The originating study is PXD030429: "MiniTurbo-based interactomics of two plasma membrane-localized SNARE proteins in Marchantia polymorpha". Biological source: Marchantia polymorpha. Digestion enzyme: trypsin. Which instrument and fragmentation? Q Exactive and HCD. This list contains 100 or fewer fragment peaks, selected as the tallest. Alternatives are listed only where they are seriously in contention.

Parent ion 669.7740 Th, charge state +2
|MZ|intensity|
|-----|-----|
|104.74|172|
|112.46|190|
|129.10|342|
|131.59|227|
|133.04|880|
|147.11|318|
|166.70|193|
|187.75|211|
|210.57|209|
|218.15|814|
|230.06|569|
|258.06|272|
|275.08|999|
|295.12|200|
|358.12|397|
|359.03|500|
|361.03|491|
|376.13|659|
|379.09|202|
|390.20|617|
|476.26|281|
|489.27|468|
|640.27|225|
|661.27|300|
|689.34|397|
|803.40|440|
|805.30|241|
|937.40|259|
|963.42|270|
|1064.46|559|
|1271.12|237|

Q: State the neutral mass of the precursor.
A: 1337.533 Da, the result of (m/z minus 1.00728) times 2.

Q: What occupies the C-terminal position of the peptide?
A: K (lysine).

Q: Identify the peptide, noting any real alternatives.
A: C[Carbamidomethyl]NTC[Carbamidomethyl]NAEVGDAK
P(correct): 0.99

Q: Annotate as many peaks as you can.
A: y1-H2O = 129.10, a1 = 133.04, y1 = 147.11, y2 = 218.15, b2-NH3 = 258.06, b2 = 275.08, b3-H2O = 358.12, b3 = 376.13, y4 = 390.20, y5 = 489.27, parent-NH3^2 = 661.27, y7 = 689.34, y8 = 803.40, y9 = 963.42, y10 = 1064.46

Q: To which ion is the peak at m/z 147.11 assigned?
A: The m/z 147.11 peak is y1, meaning the last residue (K), charge 1+.

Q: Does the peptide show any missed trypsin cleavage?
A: Missed cleavages: none.